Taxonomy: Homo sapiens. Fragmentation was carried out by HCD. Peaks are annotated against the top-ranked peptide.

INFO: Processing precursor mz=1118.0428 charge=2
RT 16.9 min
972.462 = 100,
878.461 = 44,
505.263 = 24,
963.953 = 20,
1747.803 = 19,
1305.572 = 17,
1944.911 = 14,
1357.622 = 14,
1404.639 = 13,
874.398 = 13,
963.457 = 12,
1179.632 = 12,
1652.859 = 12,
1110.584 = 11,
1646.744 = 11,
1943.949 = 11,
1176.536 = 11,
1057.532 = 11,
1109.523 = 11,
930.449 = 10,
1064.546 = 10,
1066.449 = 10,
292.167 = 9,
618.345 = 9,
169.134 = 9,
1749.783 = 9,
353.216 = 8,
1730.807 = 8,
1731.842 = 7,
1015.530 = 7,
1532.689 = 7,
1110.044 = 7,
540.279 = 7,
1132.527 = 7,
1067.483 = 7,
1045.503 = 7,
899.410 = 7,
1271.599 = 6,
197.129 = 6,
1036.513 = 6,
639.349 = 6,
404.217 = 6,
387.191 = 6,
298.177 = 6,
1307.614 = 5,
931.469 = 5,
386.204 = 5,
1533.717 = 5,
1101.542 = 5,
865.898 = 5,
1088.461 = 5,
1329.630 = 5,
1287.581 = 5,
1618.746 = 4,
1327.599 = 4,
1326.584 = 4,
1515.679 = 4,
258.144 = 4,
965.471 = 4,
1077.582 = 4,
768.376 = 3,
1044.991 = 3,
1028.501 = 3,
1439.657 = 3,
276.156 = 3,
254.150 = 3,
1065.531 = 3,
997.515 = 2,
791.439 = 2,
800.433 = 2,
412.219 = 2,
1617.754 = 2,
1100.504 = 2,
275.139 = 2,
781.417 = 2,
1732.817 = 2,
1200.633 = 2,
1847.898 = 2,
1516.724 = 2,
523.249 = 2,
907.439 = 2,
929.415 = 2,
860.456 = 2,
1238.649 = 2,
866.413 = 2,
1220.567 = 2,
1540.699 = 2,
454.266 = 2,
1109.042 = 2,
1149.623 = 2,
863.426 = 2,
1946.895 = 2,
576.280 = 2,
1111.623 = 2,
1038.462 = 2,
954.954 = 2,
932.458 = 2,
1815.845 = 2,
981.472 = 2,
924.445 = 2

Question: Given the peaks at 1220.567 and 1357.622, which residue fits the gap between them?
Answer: gap=137.055; residue=histidine (H); residue mass=137.059

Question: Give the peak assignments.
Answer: 169.134 internal PV-CO, 197.129 internal PV, 258.144 y_2-H2O, 275.139 b_2-NH3, 276.156 y_2, 292.167 b_2, 298.177 internal PVT, 386.204 y_3-H2O, 387.191 y_3-NH3, 404.217 y_3, 412.219 internal PVTN, 505.263 y_4, 618.345 y_5, 781.417 y_6, 860.456 y_7-H2O, 865.898 b_14(2+), 874.398 y_14(2+), 878.461 y_7, 907.439 b_15-H2O(2+), 963.457 y_16-H2O(2+), 963.953 y_16-NH3(2+), 972.462 y_16(2+), 997.515 y_8-H2O, 1015.530 y_8, 1036.513 y_17(2+), 1044.991 b_17(2+), 1109.042 precursor-H2O(2+), 1109.523 precursor-NH3(2+), 1220.567 b_10, 1287.581 y_10-NH3, 1329.630 a_11, 1357.622 b_11, 1515.679 y_12-NH3, 1532.689 y_12, 1617.754 b_13, 1618.746 b_13 isotope, 1646.744 y_13, 1730.807 b_14, 1747.803 y_14, 1943.949 y_16

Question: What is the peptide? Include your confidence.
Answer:
1) YKPVTNQ(deam)VEC(cam)HPYLTQEK, probability 90%
2) YKPVTN(deam)QVEC(cam)HPYLTQEK, probability 10%